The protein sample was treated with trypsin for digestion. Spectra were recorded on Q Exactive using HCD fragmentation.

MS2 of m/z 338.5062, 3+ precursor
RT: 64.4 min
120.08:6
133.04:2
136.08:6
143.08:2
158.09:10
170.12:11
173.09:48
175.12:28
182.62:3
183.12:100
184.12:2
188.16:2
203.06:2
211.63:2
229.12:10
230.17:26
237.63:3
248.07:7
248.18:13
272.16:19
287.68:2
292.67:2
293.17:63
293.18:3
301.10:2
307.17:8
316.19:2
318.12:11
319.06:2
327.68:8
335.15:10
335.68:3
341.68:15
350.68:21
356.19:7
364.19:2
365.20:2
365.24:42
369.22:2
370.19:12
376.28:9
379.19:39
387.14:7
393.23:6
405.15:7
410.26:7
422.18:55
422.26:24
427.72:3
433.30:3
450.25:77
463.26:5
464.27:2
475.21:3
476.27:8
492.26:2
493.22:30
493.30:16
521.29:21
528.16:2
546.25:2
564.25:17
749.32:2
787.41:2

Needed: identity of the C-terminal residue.
R (arginine).

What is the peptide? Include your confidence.
(tmt)-GYAASC(cam)R
Certainty: confident, 98%

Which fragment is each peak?
175.12 y1 | 335.15 y2 | 422.18 y3 | 493.22 y4 | 564.25 y5 | 450.25 b2 | 521.29 b3 | 158.09 y1-17 | 318.12 y2-17 | 405.15 y3-17 | 475.21 y4-18 | 546.25 y5-18 | 422.26 a2 | 493.30 a3 | 133.04 imm. C(cam) | 136.08 imm. Y | 230.17 intact tag

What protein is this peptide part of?
Transcription factor MafF (MAFF, Q9ULX9), residues 63 to 69; number of other genes with the same peptide: 2.